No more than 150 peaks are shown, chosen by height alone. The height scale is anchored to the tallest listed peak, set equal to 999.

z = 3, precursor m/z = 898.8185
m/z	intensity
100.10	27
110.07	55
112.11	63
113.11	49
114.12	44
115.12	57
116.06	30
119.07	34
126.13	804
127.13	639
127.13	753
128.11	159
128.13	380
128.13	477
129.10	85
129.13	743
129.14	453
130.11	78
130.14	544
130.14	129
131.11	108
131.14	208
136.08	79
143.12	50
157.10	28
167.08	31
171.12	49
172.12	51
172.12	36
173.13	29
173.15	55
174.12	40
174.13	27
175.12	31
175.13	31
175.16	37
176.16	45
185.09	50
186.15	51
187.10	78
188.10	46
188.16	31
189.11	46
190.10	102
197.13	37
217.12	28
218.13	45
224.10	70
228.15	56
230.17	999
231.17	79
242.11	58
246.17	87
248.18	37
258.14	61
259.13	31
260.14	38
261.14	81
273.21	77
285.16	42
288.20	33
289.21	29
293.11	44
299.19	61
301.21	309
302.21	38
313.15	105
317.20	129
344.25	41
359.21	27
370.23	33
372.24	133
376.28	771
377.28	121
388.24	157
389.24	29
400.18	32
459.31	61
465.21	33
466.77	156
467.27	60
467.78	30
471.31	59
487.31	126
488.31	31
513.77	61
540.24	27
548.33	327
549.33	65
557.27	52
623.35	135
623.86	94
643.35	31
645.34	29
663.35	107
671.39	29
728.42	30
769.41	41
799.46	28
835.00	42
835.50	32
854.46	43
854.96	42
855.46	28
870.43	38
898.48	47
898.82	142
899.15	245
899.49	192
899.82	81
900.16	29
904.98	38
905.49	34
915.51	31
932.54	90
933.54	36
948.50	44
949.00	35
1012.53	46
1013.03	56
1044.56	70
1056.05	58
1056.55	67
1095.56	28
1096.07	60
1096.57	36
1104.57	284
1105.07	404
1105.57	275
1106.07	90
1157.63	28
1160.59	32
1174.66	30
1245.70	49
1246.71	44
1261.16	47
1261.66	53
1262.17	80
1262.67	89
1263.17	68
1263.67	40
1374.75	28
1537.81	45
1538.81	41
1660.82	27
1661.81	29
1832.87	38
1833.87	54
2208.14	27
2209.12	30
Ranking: no reliable match
Observed mass: 2693.434 Da

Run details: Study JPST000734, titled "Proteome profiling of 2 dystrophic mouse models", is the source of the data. This one is from Mus musculus. Sample details: strain: C57BL/6 background; material: tibialis anterior muscle; health: mixed: healthy and Duchenne muscular dystrophy models; time: 16 weeks of age; multiplexed genotypes: wild type, mdx, mdx52 (3 mice each); fraction: IEF fraction 40. Digest: trypsin. Fragmentation was carried out by HCD, with Q Exactive as the instrument.